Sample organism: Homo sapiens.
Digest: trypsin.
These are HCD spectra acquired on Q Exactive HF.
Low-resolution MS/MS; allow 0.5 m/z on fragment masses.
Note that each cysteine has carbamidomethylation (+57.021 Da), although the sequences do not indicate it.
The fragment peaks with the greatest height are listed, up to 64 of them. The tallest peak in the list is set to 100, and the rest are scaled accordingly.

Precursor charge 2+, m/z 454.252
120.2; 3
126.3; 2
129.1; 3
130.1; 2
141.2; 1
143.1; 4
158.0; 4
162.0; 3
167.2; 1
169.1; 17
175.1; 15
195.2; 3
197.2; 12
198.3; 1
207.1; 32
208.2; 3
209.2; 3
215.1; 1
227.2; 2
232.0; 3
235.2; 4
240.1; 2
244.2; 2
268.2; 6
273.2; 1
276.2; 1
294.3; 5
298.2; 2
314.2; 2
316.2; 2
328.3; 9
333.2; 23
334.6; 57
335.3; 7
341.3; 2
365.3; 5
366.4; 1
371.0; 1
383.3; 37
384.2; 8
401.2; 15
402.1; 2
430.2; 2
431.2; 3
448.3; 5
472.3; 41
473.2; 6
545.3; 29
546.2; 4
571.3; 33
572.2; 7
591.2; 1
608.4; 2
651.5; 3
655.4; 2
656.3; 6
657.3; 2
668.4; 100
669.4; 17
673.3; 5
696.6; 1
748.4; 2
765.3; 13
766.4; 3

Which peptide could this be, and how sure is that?
AAPPVAPER
Match confidence: 99%

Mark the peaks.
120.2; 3 unknown
126.3; 2 unknown
129.1; 3 unknown
130.1; 2 unknown
141.2; 1 unknown
143.1; 4 b2
158.0; 4 y1-17
162.0; 3 unknown
167.2; 1 unknown
169.1; 17 unknown
175.1; 15 y1
195.2; 3 unknown
197.2; 12 unknown
198.3; 1 unknown
207.1; 32 unknown
208.2; 3 unknown
209.2; 3 unknown
215.1; 1 unknown
227.2; 2 unknown
232.0; 3 unknown
235.2; 4 unknown
240.1; 2 unknown
244.2; 2 unknown
268.2; 6 unknown
273.2; 1 unknown
276.2; 1 unknown
294.3; 5 unknown
298.2; 2 unknown
314.2; 2 unknown
316.2; 2 unknown
328.3; 9 unknown
333.2; 23 unknown
334.6; 57 y6^2
335.3; 7 unknown
341.3; 2 unknown
365.3; 5 unknown
366.4; 1 unknown
371.0; 1 unknown
383.3; 37 y7^2
384.2; 8 unknown
401.2; 15 y3
402.1; 2 y3 isotope
430.2; 2 unknown
431.2; 3 unknown
448.3; 5 unknown
472.3; 41 y4
473.2; 6 y4 isotope
545.3; 29 unknown
546.2; 4 unknown
571.3; 33 y5
572.2; 7 y5 isotope
591.2; 1 unknown
608.4; 2 unknown
651.5; 3 unknown
655.4; 2 unknown
656.3; 6 unknown
657.3; 2 unknown
668.4; 100 y6
669.4; 17 y6 isotope
673.3; 5 unknown
696.6; 1 unknown
748.4; 2 unknown
765.3; 13 y7
766.4; 3 y7 isotope

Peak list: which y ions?
y1, y3, y4, y5, y6 and y7.

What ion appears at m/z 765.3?
Peak m/z 765.3 -> y7: the last 7 residues (PPVAPER), charge 1+.

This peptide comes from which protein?
Reticulon-4 (RTN4, Q9NQC3), residues 96 to 104.

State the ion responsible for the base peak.
That peak, m/z 668.4, is y6: the last 6 residues (PVAPER), charge 1+.